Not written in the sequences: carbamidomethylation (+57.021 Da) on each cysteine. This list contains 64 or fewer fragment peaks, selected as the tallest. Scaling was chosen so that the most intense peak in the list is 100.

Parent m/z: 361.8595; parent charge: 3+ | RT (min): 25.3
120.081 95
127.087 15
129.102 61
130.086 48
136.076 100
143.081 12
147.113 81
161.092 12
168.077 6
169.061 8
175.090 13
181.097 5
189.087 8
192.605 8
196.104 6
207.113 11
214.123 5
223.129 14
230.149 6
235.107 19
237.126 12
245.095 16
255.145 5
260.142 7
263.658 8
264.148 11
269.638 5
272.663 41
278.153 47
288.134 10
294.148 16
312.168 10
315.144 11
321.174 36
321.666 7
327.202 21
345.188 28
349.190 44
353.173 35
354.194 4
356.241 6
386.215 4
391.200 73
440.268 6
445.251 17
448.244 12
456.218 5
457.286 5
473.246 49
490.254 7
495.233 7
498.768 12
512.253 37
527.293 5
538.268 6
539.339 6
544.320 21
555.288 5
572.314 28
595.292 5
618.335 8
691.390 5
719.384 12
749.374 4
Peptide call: STRQVYAMK, probability 99%
Mods: none | Formula: C46H78N14O14S | Mass error: +2.2 ppm | Species: Trichoplusia ni | Measured neutral mass: 1082.557 Da | Order not fixed by the main ion series: none
Fragment assignments: 129.10 = y(1)-H2O, 130.09 = y(1)-NH3, 136.08 = immonium Y, 147.11 = y(1), 161.09 = a(2), 189.09 = b(2), 207.11 = internal-YA-CO, 235.11 = internal-YA, 237.13 = b(4)++, 260.14 = y(2)-H2O, 278.15 = y(2), 345.19 = b(3), 349.19 = y(3), 386.22 = internal-TRQ, 391.20 = internal-QVY, 445.25 = a(4), 448.24 = y(7)++, 456.22 = b(4)-NH3, 473.25 = b(4), 490.25 = y(8)-NH3++, 498.77 = y(8)++, 512.25 = y(4), 544.32 = a(5), 555.29 = b(5)-NH3, 572.31 = b(5)

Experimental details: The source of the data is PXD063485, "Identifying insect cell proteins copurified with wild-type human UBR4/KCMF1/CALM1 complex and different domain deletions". The biological material was derived from Trichoplusia ni. Recorded for this sample: strain: High Five cells; material: purified recombinant human UBR4/KCMF1/CALM1 complex with copurified insect proteins; extract: HisTrap affinity and size-exclusion purification. Enzyme: trypsin. The instrument was Orbitrap Exploris 480, and the fragmentation method was HCD.